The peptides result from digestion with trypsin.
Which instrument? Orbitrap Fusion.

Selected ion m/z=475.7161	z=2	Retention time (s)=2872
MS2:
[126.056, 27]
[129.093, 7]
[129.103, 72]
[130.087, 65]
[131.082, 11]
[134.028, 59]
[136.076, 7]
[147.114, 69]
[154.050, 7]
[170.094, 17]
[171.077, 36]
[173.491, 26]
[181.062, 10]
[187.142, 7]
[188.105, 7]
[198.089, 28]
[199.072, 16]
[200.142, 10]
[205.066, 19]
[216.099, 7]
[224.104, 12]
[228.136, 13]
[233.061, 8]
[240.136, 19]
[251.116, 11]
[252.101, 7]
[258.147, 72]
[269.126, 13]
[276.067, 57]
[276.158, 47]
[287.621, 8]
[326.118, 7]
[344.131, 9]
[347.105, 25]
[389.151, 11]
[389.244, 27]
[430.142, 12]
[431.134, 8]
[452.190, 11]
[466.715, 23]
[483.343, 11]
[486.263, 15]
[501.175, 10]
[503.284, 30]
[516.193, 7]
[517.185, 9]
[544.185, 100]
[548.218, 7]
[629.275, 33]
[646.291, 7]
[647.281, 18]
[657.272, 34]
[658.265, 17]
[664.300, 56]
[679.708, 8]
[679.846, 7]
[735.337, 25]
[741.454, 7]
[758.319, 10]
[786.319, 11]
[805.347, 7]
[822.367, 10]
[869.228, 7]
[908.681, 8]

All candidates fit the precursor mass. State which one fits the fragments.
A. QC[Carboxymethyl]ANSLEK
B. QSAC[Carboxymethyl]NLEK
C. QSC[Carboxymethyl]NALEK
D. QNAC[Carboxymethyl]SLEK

Candidate B. Match counts for b and y ions: 4 for A, 8 for B, 6 for C and 4 for D.

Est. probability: 99%
Ion assignments: 129.10 y1-H2O; 130.09 y1-NH3; 147.11 y1; 188.11 a2; 198.09 b2-H2O; 199.07 b2-NH3; 200.14 internal NL-CO; 205.07 internal AC[Carboxymethyl]-CO; 216.10 b2; 228.14 internal NL; 233.06 internal AC[Carboxymethyl]; 258.15 y2-H2O; 269.13 b3-H2O; 276.07 internal C[Carboxymethyl]N; 276.16 y2; 347.11 internal AC[Carboxymethyl]N; 389.15 internal C[Carboxymethyl]NL; 389.24 y3; 430.14 b4-H2O; 466.72 prec-H2O 2+; 486.26 y4-NH3; 503.28 y4; 544.19 b5-H2O; 646.29 y5-H2O; 647.28 y5-NH3; 657.27 b6-H2O; 664.30 y5; 735.34 y6; 786.32 b7-H2O; 805.35 y7-NH3; 822.37 y7